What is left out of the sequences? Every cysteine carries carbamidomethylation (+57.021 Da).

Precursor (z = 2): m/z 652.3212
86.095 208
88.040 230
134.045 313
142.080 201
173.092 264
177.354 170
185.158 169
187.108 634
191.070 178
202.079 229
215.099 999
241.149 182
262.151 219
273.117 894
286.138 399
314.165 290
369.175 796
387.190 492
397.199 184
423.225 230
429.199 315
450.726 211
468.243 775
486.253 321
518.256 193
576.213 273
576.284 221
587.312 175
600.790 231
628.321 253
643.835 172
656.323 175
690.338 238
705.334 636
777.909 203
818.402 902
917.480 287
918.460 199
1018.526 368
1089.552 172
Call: [Carbamyl]-SAALEVATEDVR - 0.75
Precursor neutral mass: 1302.628 Da
Ion assignments:
86.095 208 L/I immonium
88.040 230 D immonium
134.045 313 none
142.080 201 none
173.092 264 none
177.354 170 none
185.158 169 none
187.108 634 none
191.070 178 none
202.079 229 b_2
215.099 999 none
241.149 182 none
262.151 219 none
273.117 894 b_3
286.138 399 none
314.165 290 none
369.175 796 none
387.190 492 none
397.199 184 none
423.225 230 none
429.199 315 none
450.726 211 y_8-H2O²⁺
468.243 775 none
486.253 321 none
518.256 193 y_4
576.213 273 none
576.284 221 none
587.312 175 y_11²⁺
600.790 231 none
628.321 253 none
643.835 172 none
656.323 175 none
690.338 238 y_6
705.334 636 none
777.909 203 none
818.402 902 none
917.480 287 none
918.460 199 y_8
1018.526 368 none
1089.552 172 none

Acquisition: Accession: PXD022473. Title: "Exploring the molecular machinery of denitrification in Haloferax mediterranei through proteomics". The analysed material came from Haloferax mediterranei ATCC 33500. Conditions of this sample: strain: R-4 (ATCC 33500); material: membrane fraction (detergent micelles); genotype: wild type; treatment: anaerobic with 50 mM nitrate (denitrifying); time: 6 days anaerobic incubation; medium: 20% salt water with 0.5% yeast extract; extract: Triton X-100 solubilised membrane proteins; method: reversed-phase peptide LC, positive ESI QTOF, Auto MS/MS. The peptides result from digestion with trypsin. Ions fragmented via CID.